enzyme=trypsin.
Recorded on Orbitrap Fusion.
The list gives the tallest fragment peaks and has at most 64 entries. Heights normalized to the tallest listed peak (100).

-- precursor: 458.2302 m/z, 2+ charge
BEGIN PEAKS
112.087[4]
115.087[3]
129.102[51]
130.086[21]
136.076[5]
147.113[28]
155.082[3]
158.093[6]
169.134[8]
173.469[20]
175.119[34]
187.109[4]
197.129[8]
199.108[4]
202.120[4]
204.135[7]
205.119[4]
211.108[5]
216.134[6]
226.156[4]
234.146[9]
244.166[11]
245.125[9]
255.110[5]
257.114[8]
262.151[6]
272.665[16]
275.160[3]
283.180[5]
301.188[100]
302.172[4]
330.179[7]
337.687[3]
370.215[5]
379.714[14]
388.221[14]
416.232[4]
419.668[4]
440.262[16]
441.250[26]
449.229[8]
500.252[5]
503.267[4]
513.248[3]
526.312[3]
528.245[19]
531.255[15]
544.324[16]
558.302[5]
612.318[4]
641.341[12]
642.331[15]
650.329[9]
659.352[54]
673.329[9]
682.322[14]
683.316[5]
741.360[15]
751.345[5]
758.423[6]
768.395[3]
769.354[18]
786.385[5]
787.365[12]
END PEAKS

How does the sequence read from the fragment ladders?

Precursor m/z 458.2302, charge 2+, neutral mass 914.446 Da.

y ions in order from the C-terminus, measured from water plus a proton (19.018):
y1 147.113: +128.095 = K
y2 234.146: +87.033 = S
y4 388.221: +154.075 = a gap that fits G + P (order open)
y5 544.324: +156.103 = R
y6 659.352: +115.028 = D
y7 758.423: +99.071 = V
Beyond the last y ion, up to the whole peptide (MH+): 157.03 = E with the terminal +27.99

b ladder (N-terminus first), start = proton (1.007):
b2 257.114: +256.107 = perhaps Q + Q
b4 528.245: +271.131 = a gap that fits D + R (order open)
b6 682.322: +154.077 = a gap that fits G + P (order open)
b7 769.354: +87.032 = S
How far from the last b ion to MH+ minus water? 128.09 = K

Partial sequence: (fo)-EVDR<gap 154.077>SK.

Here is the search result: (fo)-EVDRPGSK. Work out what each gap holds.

- PG: calculated 154.074, observed 154.077
The whole peptide comes to 914.446 Da, against 914.446 measured.

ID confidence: 90%
Marked peaks:
112.087 imm. R-17
129.102 y1-18
130.086 y1-17
147.113 y1
216.134 y2-18
234.146 y2
257.114 b2
272.665 y5(2+)
330.179 y6(2+)
370.215 y4-18
379.714 y7(2+)
388.221 y4
449.229 p-18(2+)
500.252 a4
526.312 y5-18
528.245 b4
544.324 y5
641.341 y6-18
642.331 y6-17
659.352 y6
682.322 b6
741.360 a7
751.345 b7-18
758.423 y7
769.354 b7